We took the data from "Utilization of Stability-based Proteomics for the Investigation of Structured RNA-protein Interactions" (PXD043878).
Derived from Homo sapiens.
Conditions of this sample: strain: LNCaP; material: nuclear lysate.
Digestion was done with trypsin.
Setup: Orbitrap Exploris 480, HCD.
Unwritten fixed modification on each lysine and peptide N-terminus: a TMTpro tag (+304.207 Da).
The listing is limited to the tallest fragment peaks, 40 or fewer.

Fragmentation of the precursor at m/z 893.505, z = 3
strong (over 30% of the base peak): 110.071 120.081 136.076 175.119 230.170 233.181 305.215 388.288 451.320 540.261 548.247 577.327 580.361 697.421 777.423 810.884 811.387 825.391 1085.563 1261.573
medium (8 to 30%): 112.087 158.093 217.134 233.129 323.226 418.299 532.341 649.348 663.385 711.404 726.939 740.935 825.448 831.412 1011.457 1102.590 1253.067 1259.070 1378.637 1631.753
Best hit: LKSAQQESLPYNMEK
Confidence: firm
Mods: only the fixed ones
Monoisotopic mass: 2677.4931 Da
Share of listed intensity explained: 27%
Bonds covered: 8 of 14
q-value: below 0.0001
From protein: Transport and Golgi organization protein 1 homolog (MIA3, Q5JRA6)
Location: 959-973
Observed mass: 2677.493 Da
Fragment annotation: {"451.32": "y1", "580.36": "y2", "711.40": "y3", "825.45": "y4", "1085.56": "y6", "418.30": "b1", "697.42": "b7^2", "740.94": "b8^2", "136.08": "Y immonium", "305.22": "intact tag"}